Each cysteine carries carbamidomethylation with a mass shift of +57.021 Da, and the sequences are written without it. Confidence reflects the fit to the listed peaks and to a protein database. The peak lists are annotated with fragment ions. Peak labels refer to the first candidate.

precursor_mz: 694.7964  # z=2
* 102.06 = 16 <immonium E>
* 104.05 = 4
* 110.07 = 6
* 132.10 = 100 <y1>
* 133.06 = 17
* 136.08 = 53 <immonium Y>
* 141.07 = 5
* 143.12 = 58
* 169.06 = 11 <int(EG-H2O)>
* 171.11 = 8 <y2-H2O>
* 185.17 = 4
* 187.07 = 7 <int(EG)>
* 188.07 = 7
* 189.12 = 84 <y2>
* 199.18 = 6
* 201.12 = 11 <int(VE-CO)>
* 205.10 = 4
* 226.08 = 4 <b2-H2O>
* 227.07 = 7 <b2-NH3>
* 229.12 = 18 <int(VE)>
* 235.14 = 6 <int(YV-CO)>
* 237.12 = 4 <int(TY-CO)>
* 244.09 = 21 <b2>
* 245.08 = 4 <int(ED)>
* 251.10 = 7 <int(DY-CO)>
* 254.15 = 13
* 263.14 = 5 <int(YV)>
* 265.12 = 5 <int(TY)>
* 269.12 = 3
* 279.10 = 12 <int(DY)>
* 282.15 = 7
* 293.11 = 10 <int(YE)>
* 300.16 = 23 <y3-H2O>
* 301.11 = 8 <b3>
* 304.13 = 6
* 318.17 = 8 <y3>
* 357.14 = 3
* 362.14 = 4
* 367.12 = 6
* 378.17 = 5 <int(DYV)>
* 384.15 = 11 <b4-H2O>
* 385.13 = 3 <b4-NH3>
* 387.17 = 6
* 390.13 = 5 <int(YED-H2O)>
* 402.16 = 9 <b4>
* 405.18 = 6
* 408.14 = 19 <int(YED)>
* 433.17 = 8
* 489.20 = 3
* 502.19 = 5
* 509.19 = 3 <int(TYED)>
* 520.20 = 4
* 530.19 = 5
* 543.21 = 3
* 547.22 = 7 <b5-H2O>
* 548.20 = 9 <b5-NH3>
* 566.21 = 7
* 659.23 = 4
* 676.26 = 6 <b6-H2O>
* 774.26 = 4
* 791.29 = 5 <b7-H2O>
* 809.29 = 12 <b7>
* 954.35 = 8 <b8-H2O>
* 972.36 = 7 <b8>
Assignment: DQGTYEDYVEGL [0.99]
Modified residues: none
Molecular formula: C60H85N13O25
Monoisotopic mass: 1387.5780 Da
Explained intensity: 72%
Protein match: Myosin light polypeptide 6 (MYL6, P60660)
Position in protein: 82-93

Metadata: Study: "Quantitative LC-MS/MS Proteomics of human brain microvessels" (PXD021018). Sample origin: Homo sapiens. Experimental condition: material: brain microvessels; extract: tryptic peptides (FASP). Protein digestion was performed with trypsin. Data were collected with HCD fragmentation on Q Exactive HF.